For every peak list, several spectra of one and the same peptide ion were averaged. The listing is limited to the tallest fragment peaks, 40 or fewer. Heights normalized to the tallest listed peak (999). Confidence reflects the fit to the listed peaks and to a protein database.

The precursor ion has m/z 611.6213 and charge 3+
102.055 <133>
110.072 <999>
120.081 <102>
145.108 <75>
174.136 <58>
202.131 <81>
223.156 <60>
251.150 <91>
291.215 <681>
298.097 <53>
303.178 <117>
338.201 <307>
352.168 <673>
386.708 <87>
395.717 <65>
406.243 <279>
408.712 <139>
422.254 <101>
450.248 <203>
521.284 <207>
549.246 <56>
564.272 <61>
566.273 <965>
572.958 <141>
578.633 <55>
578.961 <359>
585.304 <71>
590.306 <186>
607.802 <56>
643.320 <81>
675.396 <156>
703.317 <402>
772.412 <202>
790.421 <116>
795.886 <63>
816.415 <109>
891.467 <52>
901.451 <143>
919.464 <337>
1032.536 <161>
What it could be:
#1 (+144.10)-GTFAS(+79.97)LSELHC(+57.02)DK(+144.10) (favoured)
#2 (+144.10)-GTFASLS(+79.97)ELHC(+57.02)DK(+144.10) (outside chance)
The site of the modification is ambiguous.
Peak identities, taking the likeliest candidate: y1 = 291.215; y2 = 406.243; y3 = 566.273; y4^2 = 352.168; y5 = 816.415; y5^2 = 408.712; b1 = 202.131; b2 = 303.178; b3 = 450.248; b4 = 521.284; y3-17 = 549.246; y9-98^2 = 607.802; y10-98^2 = 643.320; b5-98 = 590.306; b7-98 = 790.421; b8-98 = 919.464; b10-98^2 = 585.304; a1 = 174.136; a3 = 422.254; precursor-98^3 = 578.961; int LH-28 = 223.156; int LH = 251.150; int HC(+57.02) = 298.097; Imm-E = 102.055; Imm-H = 110.072; Imm-F = 120.081; whole tag = 145.108

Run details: The biological source of the sample is Mus musculus. The technique used to fragment the peptides was HCD.